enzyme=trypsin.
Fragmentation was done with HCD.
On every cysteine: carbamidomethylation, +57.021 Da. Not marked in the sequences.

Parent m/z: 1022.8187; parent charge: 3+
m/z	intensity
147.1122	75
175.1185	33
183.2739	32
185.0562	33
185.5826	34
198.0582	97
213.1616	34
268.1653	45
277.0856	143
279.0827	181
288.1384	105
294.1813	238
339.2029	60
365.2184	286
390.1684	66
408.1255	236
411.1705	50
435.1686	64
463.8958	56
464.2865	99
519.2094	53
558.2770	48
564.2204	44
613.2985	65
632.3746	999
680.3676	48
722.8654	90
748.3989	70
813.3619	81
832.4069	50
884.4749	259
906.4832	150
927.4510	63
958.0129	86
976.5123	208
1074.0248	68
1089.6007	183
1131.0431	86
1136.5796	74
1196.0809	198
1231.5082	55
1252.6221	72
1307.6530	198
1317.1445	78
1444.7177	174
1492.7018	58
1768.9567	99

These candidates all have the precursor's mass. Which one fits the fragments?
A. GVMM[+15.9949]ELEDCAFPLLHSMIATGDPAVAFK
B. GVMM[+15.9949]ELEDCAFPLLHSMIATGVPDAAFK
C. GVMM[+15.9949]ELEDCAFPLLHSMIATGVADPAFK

It's A: GVMM[+15.9949]ELEDCAFPLLHSMIATGDPAVAFK.

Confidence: fairly confident
Other candidates: GVM[+15.9949]MELEDCAFPLLHSMIATGDPAVAFK - doubtful
Interpreted peaks (best match): y1 at 147.1122; y2 at 294.1813; y3 at 365.2184; y4 at 464.2865; y5^2 at 268.1653; y6 at 632.3746; y10 at 976.5123; y11 at 1089.6007; y13 at 1307.6530; y14 at 1444.7177; y14^2 at 722.8654; y17^2 at 884.4749; y18^2 at 958.0129; y21^2 at 1131.0431; b3 at 288.1384; b4 at 435.1686; b5 at 564.2204; b6-CH4SO at 613.2985; internal M[+15.9949]E at 277.0856; internal MM[+15.9949] at 279.0827; internal PAVA at 339.2029; internal M[+15.9949]EL at 390.1684; internal MM[+15.9949]E at 408.1255; internal M[+15.9949]ELE at 519.2094